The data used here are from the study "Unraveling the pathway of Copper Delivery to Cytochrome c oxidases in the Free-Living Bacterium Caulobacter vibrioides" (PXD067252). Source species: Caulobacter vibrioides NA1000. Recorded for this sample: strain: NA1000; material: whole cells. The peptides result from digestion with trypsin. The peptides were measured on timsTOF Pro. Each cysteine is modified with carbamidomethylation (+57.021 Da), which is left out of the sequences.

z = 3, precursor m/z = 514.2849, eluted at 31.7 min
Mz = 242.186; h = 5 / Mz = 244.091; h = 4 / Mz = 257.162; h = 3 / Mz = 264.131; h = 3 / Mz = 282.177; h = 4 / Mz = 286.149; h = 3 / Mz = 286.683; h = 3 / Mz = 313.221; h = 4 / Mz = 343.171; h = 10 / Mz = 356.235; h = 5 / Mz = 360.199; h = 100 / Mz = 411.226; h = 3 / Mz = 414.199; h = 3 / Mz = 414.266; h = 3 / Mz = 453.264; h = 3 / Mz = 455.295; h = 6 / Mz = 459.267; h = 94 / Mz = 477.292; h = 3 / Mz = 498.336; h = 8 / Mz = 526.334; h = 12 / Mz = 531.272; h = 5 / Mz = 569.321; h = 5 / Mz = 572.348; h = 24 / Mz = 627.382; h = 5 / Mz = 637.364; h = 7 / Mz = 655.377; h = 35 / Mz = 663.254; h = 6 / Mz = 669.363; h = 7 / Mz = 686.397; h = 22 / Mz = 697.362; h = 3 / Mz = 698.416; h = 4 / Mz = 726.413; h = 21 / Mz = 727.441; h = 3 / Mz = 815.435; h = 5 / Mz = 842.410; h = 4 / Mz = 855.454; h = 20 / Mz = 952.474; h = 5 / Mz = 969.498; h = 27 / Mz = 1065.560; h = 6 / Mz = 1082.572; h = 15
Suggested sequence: KLGGVAEAENLVGGAR (99%)
Modifications: none
Monoisotopic mass: 1539.8369 Da
Precursor error: -2.6 ppm
Explained intensity: 89%
Cleavages seen: 9 of 15
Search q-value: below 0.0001
Species: Caulobacter vibrioides
Neutral mass: 1539.833 Da
Fragment annotation:
Mz = 242.186; h = 5; id = b2 / Mz = 244.091; h = 4; id = int EN / Mz = 257.162; h = 3; id = ? / Mz = 264.131; h = 3; id = ? / Mz = 282.177; h = 4; id = b3-NH3 / Mz = 286.149; h = 3; id = y3-NH3 / Mz = 286.683; h = 3; id = y6(2+) / Mz = 313.221; h = 4; id = ? / Mz = 343.171; h = 10; id = y4-NH3 / Mz = 356.235; h = 5; id = ? / Mz = 360.199; h = 100; id = y4 / Mz = 411.226; h = 3; id = ? / Mz = 414.199; h = 3; id = ? / Mz = 414.266; h = 3; id = ? / Mz = 453.264; h = 3; id = ? / Mz = 455.295; h = 6; id = b5 / Mz = 459.267; h = 94; id = y5 / Mz = 477.292; h = 3; id = ? / Mz = 498.336; h = 8; id = a6 / Mz = 526.334; h = 12; id = b6 / Mz = 531.272; h = 5; id = ? / Mz = 569.321; h = 5; id = ? / Mz = 572.348; h = 24; id = y6 / Mz = 627.382; h = 5; id = a7 / Mz = 637.364; h = 7; id = b7-H2O / Mz = 655.377; h = 35; id = b7 / Mz = 663.254; h = 6; id = ? / Mz = 669.363; h = 7; id = y7-NH3 / Mz = 686.397; h = 22; id = y7 / Mz = 697.362; h = 3; id = ? / Mz = 698.416; h = 4; id = a8 / Mz = 726.413; h = 21; id = b8 / Mz = 727.441; h = 3; id = ? / Mz = 815.435; h = 5; id = y8 / Mz = 842.410; h = 4; id = ? / Mz = 855.454; h = 20; id = b9 / Mz = 952.474; h = 5; id = b10-NH3 / Mz = 969.498; h = 27; id = b10 / Mz = 1065.560; h = 6; id = b11-NH3 / Mz = 1082.572; h = 15; id = b11